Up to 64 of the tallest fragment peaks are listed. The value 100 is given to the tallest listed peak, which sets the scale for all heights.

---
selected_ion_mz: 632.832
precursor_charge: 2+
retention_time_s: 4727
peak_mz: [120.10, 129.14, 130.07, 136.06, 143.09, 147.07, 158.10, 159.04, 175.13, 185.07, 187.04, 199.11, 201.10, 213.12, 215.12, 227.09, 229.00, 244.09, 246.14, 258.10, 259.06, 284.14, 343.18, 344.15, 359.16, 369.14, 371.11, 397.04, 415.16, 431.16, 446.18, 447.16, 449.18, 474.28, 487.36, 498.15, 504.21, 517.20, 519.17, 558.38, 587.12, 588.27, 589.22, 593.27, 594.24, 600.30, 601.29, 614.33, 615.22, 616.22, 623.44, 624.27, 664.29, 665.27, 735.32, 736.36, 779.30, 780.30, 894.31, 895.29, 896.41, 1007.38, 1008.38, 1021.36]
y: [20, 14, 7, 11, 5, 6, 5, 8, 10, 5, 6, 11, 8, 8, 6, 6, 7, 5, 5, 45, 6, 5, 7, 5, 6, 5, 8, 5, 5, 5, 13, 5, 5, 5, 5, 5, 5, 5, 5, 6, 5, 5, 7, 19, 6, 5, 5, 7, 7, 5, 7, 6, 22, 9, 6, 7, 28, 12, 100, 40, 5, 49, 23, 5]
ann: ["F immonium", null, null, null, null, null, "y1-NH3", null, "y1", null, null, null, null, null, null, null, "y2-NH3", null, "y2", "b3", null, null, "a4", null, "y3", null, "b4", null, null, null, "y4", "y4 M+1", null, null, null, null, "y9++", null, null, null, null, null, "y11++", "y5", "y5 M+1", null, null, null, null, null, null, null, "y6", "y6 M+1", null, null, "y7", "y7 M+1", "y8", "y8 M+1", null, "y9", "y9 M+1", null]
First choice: SGLIDDAFSLAR (99%)
Formula: C55H89N15O19 | Theoretical neutral mass: 1263.6459 Da | Matched intensity: 64% | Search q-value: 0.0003 | Measured neutral mass: 1263.649 Da | Order not shown by the fragments: G2-L3

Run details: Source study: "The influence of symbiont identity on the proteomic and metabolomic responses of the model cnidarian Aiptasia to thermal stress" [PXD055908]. Material from Exaiptasia diaphana was analysed. Experimental condition: material: host tissue fraction (symbionts removed). Proteins were proteolysed with trypsin. MS2 spectra: HCD, acquired on Orbitrap Fusion Lumos. Low-resolution MS/MS; allow 0.5 m/z on fragment masses.